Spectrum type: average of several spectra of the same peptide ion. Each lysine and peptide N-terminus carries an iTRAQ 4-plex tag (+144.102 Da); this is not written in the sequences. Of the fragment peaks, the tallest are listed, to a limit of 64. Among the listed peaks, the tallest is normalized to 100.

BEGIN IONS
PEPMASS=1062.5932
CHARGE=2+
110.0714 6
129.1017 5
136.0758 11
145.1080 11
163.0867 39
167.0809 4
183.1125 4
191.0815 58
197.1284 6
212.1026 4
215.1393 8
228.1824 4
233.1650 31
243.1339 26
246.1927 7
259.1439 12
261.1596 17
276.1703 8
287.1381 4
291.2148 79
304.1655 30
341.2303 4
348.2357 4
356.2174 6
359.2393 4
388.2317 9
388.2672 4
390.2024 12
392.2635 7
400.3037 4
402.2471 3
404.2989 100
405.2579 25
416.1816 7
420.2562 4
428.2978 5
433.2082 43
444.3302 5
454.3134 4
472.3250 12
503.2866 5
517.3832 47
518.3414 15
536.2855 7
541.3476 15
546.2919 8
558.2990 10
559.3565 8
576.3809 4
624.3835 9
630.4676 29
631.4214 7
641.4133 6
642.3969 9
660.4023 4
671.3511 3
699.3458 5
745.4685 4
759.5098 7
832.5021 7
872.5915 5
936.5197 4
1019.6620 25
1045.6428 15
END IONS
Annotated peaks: 145.1080 (cleaved tag), 291.2148 (y1), 341.2303 (b2-H2O), 359.2393 (b2), 388.2317 (y2-NH3), 405.2579 (y2), 444.3302 (a3), 454.3134 (b3-H2O), 472.3250 (b3), 518.3414 (y3), 541.3476 (b4-H2O), 559.3565 (b4), 631.4214 (y4), 642.3969 (b5-H2O), 660.4023 (b5), 745.4685 (y5), 832.5021 (y6), 936.5197 (b7)
Putative IDs:
#1 LTLSTFENELSNLINK: 99%
PTMs: only the fixed ones
Monoisotopic mass: 2123.1718 Da
Bonds covered: 11 of 15
Order not fixed by the main ion series: L1-T2, F6-E7, N8-L10

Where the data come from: The sample material stems from Plasmodium falciparum. The peptide ions were fragmented by HCD.